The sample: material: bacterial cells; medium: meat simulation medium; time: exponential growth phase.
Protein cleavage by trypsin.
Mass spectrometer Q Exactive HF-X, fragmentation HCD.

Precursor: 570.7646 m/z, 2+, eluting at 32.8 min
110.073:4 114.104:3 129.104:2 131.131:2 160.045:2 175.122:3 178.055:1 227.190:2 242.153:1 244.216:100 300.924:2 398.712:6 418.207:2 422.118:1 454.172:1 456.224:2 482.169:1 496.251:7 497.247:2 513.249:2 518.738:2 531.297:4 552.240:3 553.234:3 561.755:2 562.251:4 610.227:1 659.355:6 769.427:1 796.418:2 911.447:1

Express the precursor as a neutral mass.
1139.515 Da, calculated as (m/z − 1.00728) × 2.

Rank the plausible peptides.
DNDHQINER, very strong, 99%

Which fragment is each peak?
110.073 imm(H) | 175.122 y1 | 398.712 y6(2+) | 418.207 y3 | 454.172 a4 | 456.224 y7(2+) | 482.169 b4 | 513.249 y8(2+) | 531.297 y4 | 561.755 prec-18(2+) | 562.251 prec-17(2+) | 610.227 b5 | 659.355 y5 | 796.418 y6 | 911.447 y7

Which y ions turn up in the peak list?
y1, y3, y4, y5, y6, y7 and y8.

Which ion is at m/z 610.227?
The signal at m/z 610.227 is annotated b5: the first 5 residues (DNDHQ), charge 1+.

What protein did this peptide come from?
Phosphate-specific transport system accessory protein PhoU (phoU, A0AB35FY12, Leuconostoc gelidum), residues 47 to 55 (not unique: other genes encoding it, 1).

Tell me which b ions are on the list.
b4 and b5.